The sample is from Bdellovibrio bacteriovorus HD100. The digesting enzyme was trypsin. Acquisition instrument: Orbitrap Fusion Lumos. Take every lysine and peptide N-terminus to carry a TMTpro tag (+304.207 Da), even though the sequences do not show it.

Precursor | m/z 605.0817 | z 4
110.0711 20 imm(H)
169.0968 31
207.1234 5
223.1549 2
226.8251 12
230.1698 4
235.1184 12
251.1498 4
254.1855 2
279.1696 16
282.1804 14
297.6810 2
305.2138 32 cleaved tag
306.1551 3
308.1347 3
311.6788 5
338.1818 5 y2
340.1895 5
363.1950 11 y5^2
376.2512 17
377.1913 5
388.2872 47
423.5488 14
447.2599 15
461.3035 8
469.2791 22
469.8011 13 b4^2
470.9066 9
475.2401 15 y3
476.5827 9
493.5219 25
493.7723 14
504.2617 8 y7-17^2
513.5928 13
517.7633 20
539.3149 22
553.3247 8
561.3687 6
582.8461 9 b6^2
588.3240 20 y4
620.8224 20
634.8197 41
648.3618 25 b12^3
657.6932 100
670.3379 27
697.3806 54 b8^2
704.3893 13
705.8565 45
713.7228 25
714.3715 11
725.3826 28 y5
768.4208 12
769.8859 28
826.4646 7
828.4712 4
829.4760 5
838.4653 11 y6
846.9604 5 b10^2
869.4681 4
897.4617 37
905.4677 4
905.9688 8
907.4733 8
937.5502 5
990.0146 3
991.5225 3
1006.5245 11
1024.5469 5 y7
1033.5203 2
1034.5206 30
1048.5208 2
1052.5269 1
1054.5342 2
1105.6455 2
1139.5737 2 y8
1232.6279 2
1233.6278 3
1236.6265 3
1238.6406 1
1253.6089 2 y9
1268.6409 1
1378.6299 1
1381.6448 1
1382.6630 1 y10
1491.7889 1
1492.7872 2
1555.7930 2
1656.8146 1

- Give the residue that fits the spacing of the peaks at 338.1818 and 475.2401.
  A gap of 137.0583 fits histidine (H), residue mass 137.0589.

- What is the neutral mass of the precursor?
  The m/z less the proton mass (1.00728), all multiplied by 4, is 2416.298 Da.

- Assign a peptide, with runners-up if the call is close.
  KGSGPENDWLHLHYR
Confidence: 0.99
Alternative assignments: nothing close

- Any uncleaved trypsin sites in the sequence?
  1 found, after K1.